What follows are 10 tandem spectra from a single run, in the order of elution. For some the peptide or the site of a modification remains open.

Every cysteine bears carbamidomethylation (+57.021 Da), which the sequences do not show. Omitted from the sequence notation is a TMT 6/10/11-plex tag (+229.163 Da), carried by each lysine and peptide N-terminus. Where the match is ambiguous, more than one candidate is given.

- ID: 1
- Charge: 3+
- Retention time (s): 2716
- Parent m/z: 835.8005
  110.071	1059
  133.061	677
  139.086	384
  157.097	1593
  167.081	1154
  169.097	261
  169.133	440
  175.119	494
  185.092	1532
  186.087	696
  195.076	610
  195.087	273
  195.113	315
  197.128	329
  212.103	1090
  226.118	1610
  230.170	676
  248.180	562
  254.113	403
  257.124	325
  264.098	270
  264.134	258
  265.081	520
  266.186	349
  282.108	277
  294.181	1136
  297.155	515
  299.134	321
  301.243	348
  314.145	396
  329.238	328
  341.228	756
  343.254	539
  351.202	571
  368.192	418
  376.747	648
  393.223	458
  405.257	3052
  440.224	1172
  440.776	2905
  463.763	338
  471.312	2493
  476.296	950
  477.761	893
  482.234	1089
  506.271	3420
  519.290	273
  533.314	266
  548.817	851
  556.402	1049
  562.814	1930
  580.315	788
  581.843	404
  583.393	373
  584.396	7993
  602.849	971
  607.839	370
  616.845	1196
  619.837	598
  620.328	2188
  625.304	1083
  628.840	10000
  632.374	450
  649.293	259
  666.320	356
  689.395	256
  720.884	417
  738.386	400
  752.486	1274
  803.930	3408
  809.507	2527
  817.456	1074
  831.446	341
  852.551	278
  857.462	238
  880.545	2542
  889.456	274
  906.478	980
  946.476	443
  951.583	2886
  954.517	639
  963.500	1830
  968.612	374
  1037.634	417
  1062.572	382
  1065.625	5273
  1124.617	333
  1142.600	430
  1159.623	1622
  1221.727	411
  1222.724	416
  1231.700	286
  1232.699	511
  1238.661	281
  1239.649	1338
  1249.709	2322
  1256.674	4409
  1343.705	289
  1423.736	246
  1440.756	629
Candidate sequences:
1) LQIPAGAANPSPPVGPALGQHGLN [99%]
Modified residues: only the fixed ones
Theoretical neutral mass: 2504.3702 Da
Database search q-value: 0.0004
Explained peaks:
y1 133.06
y4 440.22
y6 625.30
y7 738.39
y9 906.48
y10 963.50
y11 1062.57
y12 1159.62
y12++ 580.32
y13 1256.67
y13++ 628.84
y14 1343.71
y15 1440.76
y15++ 720.88
b1 343.25
b2 471.31
b3 584.40
b5 752.49
b6 809.51
b7 880.55
b8 951.58
b9 1065.63
b11 1249.71
y4-NH3++ 212.10
y9-NH3 889.46
y10-NH3 946.48
y12-NH3 1142.60
y13-NH3 1239.65
y13-NH3++ 620.33
y15-NH3 1423.74
b11-H2O 1231.70
a3 556.40
a7 852.55
a9 1037.63
internal VG 157.10
internal PS-H2O 167.08
internal PA 169.10
internal PV-CO 169.13
internal PS 185.09
internal AN 186.09
internal HG 195.09
internal PP 195.11
internal PV 197.13
internal PAG 226.12
internal AAN 257.12
internal PPV 294.18
internal PAGA 297.16
internal NPS 299.13
internal GAAN 314.15
internal PPVG 351.20
internal PAGAA 368.19
internal PAGAAN 482.23
internal PPVGPA 519.29
imm H 110.07
intact tag 230.17

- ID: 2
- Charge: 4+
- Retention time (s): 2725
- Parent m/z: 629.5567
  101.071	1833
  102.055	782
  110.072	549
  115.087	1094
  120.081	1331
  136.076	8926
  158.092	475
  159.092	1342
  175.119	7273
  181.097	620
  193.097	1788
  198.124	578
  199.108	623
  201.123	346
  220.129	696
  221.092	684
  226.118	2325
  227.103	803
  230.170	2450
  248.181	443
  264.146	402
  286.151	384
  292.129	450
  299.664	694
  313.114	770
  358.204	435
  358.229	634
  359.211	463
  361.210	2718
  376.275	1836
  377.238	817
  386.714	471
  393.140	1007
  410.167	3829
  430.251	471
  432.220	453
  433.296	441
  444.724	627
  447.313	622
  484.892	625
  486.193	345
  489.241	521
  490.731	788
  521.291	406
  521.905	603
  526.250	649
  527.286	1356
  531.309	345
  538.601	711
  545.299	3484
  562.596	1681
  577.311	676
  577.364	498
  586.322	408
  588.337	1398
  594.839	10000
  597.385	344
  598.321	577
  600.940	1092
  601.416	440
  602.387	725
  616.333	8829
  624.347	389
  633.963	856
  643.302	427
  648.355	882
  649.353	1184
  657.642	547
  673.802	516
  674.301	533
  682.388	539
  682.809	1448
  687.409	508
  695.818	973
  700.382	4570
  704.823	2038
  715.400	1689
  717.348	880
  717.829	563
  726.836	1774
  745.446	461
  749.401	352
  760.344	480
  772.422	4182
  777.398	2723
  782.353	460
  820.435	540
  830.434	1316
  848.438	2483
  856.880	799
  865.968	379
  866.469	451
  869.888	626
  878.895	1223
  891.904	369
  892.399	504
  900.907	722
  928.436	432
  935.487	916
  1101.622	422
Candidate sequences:
1) MPSAVGYQPTLGTDLGDLQER with a calcium ion in place of two protons (+37.947 Da); the site is not settled [90%]
Explained peaks:
y1 175.12
y3 432.22
y6 717.35
y7 830.43
y13++ 726.84
y16++ 900.91
b1 361.21
b3 545.30
b4 616.33
b5 715.40
b6 772.42
b7 935.49
y1-NH3 158.09
y2-H2O 286.15
y5-NH3 643.30
y13-H2O++ 717.83
y14-NH3++ 782.35
y16-H2O++ 891.90
y16-NH3++ 892.40
b3-H2O 527.29
b4-H2O 598.32
a4 588.34
a5 687.41
imm Q 101.07
imm E 102.06
imm Y 136.08
intact tag 230.17

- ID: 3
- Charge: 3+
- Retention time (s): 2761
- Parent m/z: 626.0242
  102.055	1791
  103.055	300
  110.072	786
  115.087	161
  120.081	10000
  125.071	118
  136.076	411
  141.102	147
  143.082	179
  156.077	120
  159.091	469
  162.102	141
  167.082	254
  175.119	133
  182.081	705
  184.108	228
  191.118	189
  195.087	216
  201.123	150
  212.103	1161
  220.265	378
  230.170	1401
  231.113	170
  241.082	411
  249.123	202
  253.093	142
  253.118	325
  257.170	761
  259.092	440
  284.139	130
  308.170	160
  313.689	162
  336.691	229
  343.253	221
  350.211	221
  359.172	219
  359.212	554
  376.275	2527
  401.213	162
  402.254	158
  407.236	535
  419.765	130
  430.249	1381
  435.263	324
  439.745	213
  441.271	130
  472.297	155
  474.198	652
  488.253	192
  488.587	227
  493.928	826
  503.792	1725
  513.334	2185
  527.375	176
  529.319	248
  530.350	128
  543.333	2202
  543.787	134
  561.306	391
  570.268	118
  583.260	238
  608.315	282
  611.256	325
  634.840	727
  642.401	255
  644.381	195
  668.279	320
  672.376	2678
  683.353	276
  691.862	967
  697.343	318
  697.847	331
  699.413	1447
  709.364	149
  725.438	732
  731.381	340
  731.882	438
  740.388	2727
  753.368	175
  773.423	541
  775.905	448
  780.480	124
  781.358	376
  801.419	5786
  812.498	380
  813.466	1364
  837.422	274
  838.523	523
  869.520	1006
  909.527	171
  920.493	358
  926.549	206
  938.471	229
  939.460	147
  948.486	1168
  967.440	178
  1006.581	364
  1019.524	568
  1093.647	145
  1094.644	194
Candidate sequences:
1) LDAPVLVTGATGYVGGR isolated at M+1 [90%]
Modified residues: only the fixed ones
Theoretical neutral mass: 1874.0465 Da
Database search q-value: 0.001
Explained peaks:
y1 175.12
y6 608.32
y7 709.36
y9 837.42
y10 938.47
b1 343.25
b3 529.32
b5 725.44
b6 838.52
y11-H2O 1019.52
imm Y 136.08
intact tag 230.17

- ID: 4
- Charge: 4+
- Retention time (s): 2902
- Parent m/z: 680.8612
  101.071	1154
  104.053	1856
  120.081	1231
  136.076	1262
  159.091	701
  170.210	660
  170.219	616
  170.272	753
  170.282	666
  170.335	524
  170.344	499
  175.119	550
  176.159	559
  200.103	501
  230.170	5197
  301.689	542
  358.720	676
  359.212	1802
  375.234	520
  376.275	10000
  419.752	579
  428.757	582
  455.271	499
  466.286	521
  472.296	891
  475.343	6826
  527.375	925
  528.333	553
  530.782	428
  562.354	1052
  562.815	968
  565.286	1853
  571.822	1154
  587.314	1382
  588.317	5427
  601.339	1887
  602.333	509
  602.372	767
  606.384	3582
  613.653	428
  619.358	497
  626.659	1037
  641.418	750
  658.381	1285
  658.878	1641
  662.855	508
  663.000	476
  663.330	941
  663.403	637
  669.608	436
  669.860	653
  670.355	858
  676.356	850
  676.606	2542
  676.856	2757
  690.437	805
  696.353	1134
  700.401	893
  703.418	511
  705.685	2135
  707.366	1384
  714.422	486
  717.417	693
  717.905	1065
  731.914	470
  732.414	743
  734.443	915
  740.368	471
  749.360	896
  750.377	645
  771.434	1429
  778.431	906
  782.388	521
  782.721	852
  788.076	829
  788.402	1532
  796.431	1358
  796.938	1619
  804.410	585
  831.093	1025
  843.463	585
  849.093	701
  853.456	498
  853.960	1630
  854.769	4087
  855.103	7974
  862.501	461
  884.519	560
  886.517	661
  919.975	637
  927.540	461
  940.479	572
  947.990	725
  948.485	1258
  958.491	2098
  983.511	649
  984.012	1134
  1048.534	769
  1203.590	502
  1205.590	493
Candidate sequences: no peptide assigned

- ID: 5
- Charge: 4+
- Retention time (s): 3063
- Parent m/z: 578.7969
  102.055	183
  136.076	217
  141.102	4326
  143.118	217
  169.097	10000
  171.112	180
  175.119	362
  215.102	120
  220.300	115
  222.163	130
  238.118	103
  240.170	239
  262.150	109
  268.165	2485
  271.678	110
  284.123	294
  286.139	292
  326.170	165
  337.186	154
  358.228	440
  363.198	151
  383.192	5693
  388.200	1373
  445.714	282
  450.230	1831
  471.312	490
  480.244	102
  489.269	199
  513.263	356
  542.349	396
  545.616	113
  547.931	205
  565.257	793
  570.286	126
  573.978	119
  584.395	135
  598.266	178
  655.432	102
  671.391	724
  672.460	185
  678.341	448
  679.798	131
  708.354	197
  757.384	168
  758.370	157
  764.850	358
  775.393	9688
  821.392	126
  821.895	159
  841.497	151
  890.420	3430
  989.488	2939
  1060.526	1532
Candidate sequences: no confident match

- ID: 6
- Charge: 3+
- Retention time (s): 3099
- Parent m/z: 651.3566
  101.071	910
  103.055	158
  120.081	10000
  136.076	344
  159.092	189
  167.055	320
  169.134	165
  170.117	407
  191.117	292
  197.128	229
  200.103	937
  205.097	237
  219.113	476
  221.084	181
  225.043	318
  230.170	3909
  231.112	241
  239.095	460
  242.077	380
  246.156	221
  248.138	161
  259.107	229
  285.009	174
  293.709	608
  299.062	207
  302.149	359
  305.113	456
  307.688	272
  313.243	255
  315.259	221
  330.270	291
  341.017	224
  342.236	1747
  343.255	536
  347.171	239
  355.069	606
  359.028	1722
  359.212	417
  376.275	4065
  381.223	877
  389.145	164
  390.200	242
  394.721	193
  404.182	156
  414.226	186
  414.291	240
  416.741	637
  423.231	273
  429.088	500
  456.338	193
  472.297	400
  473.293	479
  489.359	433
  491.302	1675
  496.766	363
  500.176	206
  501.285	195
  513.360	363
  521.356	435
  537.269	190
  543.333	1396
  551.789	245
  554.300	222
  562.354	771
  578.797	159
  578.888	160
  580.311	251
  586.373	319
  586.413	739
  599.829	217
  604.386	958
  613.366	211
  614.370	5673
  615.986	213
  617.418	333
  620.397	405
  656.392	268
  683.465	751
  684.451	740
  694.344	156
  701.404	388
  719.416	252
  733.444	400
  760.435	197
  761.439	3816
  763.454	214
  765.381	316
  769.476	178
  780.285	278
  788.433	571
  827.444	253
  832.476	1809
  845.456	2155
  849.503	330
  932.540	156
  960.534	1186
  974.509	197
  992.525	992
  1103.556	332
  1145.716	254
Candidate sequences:
1) ELAAFAQFGS(-h2o)DLDK [65%]
2) ELAAFAQFGSD(-h2o)LDK [20%]
Explained peaks for the first candidate:
y1 376.28
y2 491.30
y2++ 246.16
y3 604.39
y4 719.42
y5 788.43
y5++ 394.72
y6 845.46
y6++ 423.23
y7 992.53
y7++ 496.77
b1 359.21
b2 472.30
b3 543.33
b4 614.37
b5 761.44
b6 832.48
b7 960.53
y2-H2O 473.29
y3-H2O 586.37
y4-H2O 701.40
y6-H2O 827.44
y6-H2O++ 414.23
y7-H2O 974.51
y8-NH3 1103.56
y8-H2O++ 551.79
a5 733.44
a7 932.54
internal AF-CO 191.12
internal AQ 200.10
internal FG 205.10
internal AF 219.11
internal GS(-h2o)D 242.08
internal FAQ 347.17
internal FGS(-h2o)D 389.15
imm Q 101.07
imm F 120.08
intact tag 230.17

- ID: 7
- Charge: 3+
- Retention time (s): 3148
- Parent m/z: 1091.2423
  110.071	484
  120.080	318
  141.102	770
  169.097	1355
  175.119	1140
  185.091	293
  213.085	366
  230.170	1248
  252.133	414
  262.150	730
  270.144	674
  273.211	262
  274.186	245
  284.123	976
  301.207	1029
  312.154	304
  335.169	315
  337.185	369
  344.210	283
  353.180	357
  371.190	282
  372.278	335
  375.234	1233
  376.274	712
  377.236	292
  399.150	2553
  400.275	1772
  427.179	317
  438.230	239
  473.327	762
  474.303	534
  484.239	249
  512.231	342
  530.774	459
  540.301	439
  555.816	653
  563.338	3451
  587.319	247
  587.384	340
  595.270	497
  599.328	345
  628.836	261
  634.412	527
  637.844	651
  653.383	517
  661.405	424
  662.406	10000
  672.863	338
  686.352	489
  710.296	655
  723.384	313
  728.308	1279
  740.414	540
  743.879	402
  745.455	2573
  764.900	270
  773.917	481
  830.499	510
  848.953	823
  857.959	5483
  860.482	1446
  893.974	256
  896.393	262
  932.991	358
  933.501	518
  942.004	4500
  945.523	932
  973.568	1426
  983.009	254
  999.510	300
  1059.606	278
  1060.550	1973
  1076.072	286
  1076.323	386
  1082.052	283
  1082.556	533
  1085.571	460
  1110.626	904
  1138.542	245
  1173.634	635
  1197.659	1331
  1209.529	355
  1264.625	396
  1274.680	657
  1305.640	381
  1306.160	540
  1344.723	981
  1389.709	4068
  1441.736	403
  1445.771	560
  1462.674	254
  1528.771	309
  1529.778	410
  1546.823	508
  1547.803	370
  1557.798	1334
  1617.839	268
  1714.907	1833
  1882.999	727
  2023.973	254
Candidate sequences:
1) AVYVPADDLTDPAPATTFSHLDGTLVLSR [99%]
Modified residues: only the fixed ones
Theoretical neutral mass: 3270.6975 Da
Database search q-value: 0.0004
Explained peaks:
y1 175.12
y2 262.15
y3 375.23
y4 474.30
y5 587.38
y7 745.46
y8 860.48
y9 973.57
y10 1110.63
y10++ 555.82
y11 1197.66
y11++ 599.33
y12 1344.72
y12++ 672.86
y13 1445.77
y13++ 723.38
y14 1546.82
y14++ 773.92
y16 1714.91
y16++ 857.96
y18 1883.00
y18++ 942.00
y19++ 999.51
b1 301.21
b2 400.28
b3 563.34
b4 662.41
b6 830.50
b7 945.52
b8 1060.55
b9 1173.63
b10 1274.68
b11 1389.71
b13 1557.80
y16-H2O++ 848.95
y18-H2O++ 932.99
a1 273.21
a2 372.28
a4 634.41
p-NH3+++ 1085.57
internal PA-CO 141.10
internal PA 169.10
internal DP-CO 185.09
internal DP 213.09
internal PAT-H2O 252.13
internal PAT 270.14
internal PAD 284.12
internal PAPA 337.19
internal PATT 371.19
internal PADD 399.15
internal PADDL 512.23
imm H 110.07
imm F 120.08
intact tag 230.17
y18-H2O++ isotope 933.50

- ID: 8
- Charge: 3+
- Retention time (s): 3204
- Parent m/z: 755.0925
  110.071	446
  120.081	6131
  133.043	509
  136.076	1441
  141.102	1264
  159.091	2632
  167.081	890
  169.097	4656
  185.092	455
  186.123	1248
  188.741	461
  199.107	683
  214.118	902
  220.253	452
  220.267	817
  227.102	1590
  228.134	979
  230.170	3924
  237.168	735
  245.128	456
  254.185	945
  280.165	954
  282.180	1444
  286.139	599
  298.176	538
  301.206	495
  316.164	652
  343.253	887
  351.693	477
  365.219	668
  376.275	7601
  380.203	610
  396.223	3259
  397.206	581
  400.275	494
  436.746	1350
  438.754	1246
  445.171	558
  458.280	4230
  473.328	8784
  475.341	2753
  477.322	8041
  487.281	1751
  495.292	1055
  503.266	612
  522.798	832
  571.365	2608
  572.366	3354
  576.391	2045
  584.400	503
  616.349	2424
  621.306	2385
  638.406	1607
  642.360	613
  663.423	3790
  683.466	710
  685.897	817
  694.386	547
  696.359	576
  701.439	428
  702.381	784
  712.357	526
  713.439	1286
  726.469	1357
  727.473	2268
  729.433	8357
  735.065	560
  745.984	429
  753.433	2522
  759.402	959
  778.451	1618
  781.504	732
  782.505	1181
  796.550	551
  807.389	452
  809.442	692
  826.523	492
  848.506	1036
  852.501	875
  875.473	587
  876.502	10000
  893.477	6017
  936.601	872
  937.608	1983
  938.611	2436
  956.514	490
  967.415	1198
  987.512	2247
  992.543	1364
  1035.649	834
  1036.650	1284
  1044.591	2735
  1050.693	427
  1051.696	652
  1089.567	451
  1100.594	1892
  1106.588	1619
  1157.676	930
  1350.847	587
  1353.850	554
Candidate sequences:
1) EGSLLFPAINVN(deam)DSVTK [99%]
Modified residues: deamidation on N12
Theoretical neutral mass: 2262.2513 Da
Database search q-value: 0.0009
Explained peaks:
y1 376.28
y2 477.32
y3 576.39
y4 663.42
y5 778.45
y6 893.48
y7 992.54
y8 1106.59
y11++ 694.39
b3 503.27
b4 616.35
b5 729.43
b6 876.50
b8 1044.59
b9 1157.68
y6-H2O 875.47
y8-NH3 1089.57
y12-NH3++ 759.40
a5 701.44
a6 848.51
internal PAI 282.18
internal FPA 316.16
internal PAIN 396.22
internal PAINV 495.29
imm F 120.08
intact tag 230.17

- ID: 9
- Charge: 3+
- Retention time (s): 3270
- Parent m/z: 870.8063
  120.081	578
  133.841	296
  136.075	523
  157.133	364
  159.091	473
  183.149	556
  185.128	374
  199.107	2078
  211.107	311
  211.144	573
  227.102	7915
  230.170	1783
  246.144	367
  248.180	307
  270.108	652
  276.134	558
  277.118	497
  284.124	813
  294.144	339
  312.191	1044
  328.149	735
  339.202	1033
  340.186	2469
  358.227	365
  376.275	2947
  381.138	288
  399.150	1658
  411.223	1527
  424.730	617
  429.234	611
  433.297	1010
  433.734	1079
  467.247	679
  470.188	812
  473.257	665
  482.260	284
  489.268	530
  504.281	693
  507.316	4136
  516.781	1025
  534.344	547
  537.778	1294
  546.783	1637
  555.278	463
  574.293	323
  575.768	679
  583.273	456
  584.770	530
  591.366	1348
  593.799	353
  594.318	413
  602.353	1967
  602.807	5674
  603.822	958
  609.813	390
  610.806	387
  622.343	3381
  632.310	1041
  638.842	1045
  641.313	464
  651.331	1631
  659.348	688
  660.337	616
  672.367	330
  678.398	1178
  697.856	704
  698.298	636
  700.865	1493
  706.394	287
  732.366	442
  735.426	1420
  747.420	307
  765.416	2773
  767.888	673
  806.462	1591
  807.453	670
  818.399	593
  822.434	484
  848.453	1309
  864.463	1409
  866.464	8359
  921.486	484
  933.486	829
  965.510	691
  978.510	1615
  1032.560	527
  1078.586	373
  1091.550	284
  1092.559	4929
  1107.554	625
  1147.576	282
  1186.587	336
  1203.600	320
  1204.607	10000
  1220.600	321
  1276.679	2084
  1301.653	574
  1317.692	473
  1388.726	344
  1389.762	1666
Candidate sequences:
1) IEQFADVDATVLLTGESGTGK isolated at M+1 [90%]
Modified residues: only the fixed ones
Theoretical neutral mass: 2608.4002 Da
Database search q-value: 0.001
Explained peaks:
y1 376.28
y2 433.30
y3 534.34
y4 591.37
y5 678.40
y7 864.46
y8 965.51
y9 1078.59
b4 747.42
b6 933.49
b7 1032.56
b8 1147.58
b10-H2O 1301.65
imm F 120.08
intact tag 230.17

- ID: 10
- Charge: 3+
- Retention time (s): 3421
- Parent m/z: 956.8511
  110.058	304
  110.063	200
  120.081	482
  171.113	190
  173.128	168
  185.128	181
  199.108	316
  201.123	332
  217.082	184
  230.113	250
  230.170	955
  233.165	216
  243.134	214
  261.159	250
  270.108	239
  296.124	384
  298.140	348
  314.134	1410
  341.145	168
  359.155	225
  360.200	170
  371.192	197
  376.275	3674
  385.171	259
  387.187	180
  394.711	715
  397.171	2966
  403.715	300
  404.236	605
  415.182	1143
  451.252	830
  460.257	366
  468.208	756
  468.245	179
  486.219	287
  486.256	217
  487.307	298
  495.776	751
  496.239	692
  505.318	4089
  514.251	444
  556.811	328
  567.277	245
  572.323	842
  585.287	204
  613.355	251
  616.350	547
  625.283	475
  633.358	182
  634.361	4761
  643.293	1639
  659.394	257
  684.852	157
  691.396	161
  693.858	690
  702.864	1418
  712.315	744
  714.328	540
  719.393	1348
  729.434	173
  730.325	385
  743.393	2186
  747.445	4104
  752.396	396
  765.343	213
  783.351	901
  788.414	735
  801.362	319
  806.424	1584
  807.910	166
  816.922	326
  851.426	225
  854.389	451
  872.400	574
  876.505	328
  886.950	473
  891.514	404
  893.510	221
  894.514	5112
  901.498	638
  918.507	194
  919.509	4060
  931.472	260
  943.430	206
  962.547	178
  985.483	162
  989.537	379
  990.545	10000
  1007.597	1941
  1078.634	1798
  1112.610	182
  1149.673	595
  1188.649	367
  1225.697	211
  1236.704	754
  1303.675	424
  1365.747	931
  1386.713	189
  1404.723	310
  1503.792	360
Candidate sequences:
1) SSPAFSIAPTDTVESAALFLEEK [99%]
Modified residues: only the fixed ones
Theoretical neutral mass: 2867.5210 Da
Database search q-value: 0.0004
Explained peaks:
y1 376.28
y2 505.32
y3 634.36
y4 747.45
y5 894.51
y6 1007.60
y7 1078.63
y8 1149.67
y9 1236.70
y10 1365.75
b2 404.24
b4 572.32
b5 719.39
b6 806.42
b7 919.51
b8 990.55
b10 1188.65
b11 1303.68
b12 1404.72
b13 1503.79
y2-H2O 487.31
y3-H2O 616.35
y4-H2O 729.43
y5-H2O 876.51
b6-H2O 788.41
b7-H2O 901.50
b12-H2O 1386.71
a5 691.40
a7 891.51
a8 962.55
internal PT-CO 171.11
internal SI-CO 173.13
internal IA 185.13
internal PT 199.11
internal SI 201.12
internal TD 217.08
internal SAA 230.11
internal LF-CO 233.17
internal LE 243.13
internal LF 261.16
internal PTD-H2O 296.12
internal PTD 314.13
internal ESAA 359.16
internal APTD 385.17
internal VESA 387.19
internal PTDT 415.18
internal PTDTV 514.25
internal PTDTVE 643.29
imm F 120.08
intact tag 230.17

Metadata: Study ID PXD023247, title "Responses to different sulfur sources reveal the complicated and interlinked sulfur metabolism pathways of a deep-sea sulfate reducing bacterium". Origin (species): Oceanidesulfovibrio marinus. Experimental condition: run type: fraction series; strain: CS1; material: cells. Digestion: trypsin. Mass spectrometer: Q Exactive Plus. Fragmentation method: HCD.